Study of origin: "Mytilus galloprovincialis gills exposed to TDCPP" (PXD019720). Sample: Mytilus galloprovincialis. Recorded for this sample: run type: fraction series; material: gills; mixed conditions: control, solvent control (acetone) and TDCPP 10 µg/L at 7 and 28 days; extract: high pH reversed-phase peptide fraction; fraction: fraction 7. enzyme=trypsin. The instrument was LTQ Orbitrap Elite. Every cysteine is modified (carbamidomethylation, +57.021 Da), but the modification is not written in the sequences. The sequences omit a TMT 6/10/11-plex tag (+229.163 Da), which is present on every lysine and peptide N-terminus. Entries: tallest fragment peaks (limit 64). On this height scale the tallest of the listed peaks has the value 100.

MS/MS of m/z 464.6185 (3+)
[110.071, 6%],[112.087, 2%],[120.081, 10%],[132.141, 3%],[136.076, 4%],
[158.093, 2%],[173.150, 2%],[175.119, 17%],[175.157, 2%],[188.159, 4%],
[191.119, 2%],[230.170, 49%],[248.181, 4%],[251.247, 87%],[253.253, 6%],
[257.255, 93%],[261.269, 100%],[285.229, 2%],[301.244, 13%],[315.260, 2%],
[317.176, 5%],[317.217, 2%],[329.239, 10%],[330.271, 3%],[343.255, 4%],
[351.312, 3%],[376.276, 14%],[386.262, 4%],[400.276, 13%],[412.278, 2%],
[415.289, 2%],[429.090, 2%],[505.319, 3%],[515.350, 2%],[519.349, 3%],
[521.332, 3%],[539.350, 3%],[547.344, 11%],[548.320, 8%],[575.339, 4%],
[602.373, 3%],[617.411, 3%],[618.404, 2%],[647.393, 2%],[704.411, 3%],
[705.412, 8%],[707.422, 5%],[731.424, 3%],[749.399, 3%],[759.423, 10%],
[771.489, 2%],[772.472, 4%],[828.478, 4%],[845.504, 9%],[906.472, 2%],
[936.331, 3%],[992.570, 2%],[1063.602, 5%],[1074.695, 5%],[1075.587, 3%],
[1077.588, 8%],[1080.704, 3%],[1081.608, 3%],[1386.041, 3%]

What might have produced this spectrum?
VAFPDTKR (confidence 0.99)

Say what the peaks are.
112.087 immonium R-NH3, 120.081 immonium F, 158.093 y1-NH3, 175.119 y1, 230.170 whole tag, 301.244 a1, 317.217 y3++, 329.239 b1, 400.276 b2, 515.350 y2-NH3, 519.349 a3, 547.344 b3, 731.424 y4-NH3, 759.423 b5, 828.478 y5-NH3, 845.504 y5, 992.570 y6, 1063.602 y7

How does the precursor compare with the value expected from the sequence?
The calculated m/z equals 464.6186; accordingly, the error equals -0.1 ppm.

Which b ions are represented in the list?
b1, b2, b3 and b5.

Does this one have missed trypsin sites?
Missed sites: 1, after K7.

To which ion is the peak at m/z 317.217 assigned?
m/z 317.217 is labelled y3++, which refers to the last 3 residues (TKR), charge 2+.